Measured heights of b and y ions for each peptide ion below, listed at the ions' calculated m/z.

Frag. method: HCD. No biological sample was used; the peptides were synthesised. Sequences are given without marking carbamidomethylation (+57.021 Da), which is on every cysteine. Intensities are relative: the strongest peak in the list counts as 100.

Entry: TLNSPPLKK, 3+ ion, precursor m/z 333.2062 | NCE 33
147.113:30 y_1
215.139:22 b_2
243.176:3 y_4^2+
275.208:45 y_2
291.702:22 y_5^2+
329.182:6 b_3
335.218:3 y_6^2+
388.292:16 y_3
416.214:4 b_4
485.345:86 y_4
582.397:100 y_5
669.429:21 y_6
783.472:6 y_7

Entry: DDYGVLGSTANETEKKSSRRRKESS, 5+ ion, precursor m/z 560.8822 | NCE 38
106.050:42 y_1
193.082:8 y_2
231.061:37 b_2
381.714:5 y_6^2+
394.124:17 b_3
451.146:68 b_4
503.281:5 y_8^2+
526.961:15 y_13^3+
546.797:8 y_9^2+
550.214:33 b_5
569.975:11 y_14^3+
606.321:11 y_5
607.989:45 y_15^3+
610.845:9 y_10^2+
631.668:84 y_16^3+
665.351:58 y_17^3+
674.892:23 y_11^2+
694.361:40 y_18^3+
713.368:100 y_19^3+
751.063:18 y_20^3+
789.937:23 y_13^2+
854.458:24 y_14^2+
911.480:41 y_15^2+
946.998:31 y_16^2+
997.522:7 y_17^2+

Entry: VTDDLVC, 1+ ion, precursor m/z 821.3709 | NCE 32
179.048:48 y_1
201.123:47 b_2
278.117:45 y_2
316.150:21 b_3
431.177:100 b_4
544.261:71 b_5

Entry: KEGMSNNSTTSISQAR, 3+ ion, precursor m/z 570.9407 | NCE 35
175.119:18 y_1
246.156:10 y_2
258.145:4 b_2
287.669:2 y_5^2+
315.166:2 b_3
374.215:13 y_3
381.166:5 b_7^2+
424.682:8 b_8^2+
446.207:9 b_4
461.247:100 y_4
533.239:5 b_5
574.331:41 y_5
647.282:16 b_6
661.363:74 y_6
761.325:18 b_7
762.410:61 y_7
848.357:7 b_8
863.458:26 y_8
949.404:4 b_9
950.490:5 y_9
1137.484:2 b_11

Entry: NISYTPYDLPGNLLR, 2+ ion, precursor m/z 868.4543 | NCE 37
175.119:18 y_1
228.134:57 b_2
288.203:5 y_2
315.166:15 b_3
401.287:3 y_3
515.330:2 y_4
572.352:5 y_5
669.404:64 y_6
782.488:100 y_7
897.515:17 y_8
1060.579:10 y_9
1157.631:95 y_10
1258.679:17 y_11
1421.742:9 y_12
1508.774:16 y_13

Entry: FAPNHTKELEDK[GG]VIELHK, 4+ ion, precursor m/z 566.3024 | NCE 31
147.113:11 y_1
219.113:27 b_2
284.172:8 y_2
320.195:2 y_5^2+
397.256:7 y_3
490.798:4 y_7^2+
526.298:12 y_4
611.667:6 y_14^3+
612.833:3 y_9^2+
639.382:22 y_5
641.807:1 b_11^2+
649.681:9 y_15^3+
669.375:3 y_10^2+
682.032:100 y_16^3+
705.711:19 y_17^3+
706.032:22 b_17^3+
733.896:3 y_11^2+
738.451:10 y_6
797.944:4 y_12^2+
848.467:5 y_13^2+
916.997:9 y_14^2+
974.018:3 y_15^2+
1095.616:2 y_8
1224.658:1 y_9

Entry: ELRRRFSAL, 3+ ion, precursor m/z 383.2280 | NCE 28
132.102:100 y_1
203.139:12 y_2
278.172:4 b_4^2+
356.222:15 b_5^2+
375.224:8 y_6^2+
399.235:4 b_3
429.756:4 b_6^2+
453.275:15 y_7^2+
473.272:12 b_7^2+
508.791:40 b_8^2+
593.341:4 y_5

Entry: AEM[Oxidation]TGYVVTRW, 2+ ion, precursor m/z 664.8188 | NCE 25
201.087:28 b_2
205.097:25 y_1
348.122:37 b_3
361.198:16 y_2
449.170:17 b_4
462.246:51 y_3
506.192:12 b_5
561.314:77 y_4
562.774:15 b_10^2+
564.779:56 y_9^2+
629.300:7 y_10^2+
660.383:75 y_5
669.255:19 b_6
768.323:16 b_7
823.446:56 y_6
867.392:8 b_8
880.468:94 y_7
981.515:100 y_8
1124.541:16 b_10
1128.551:30 y_9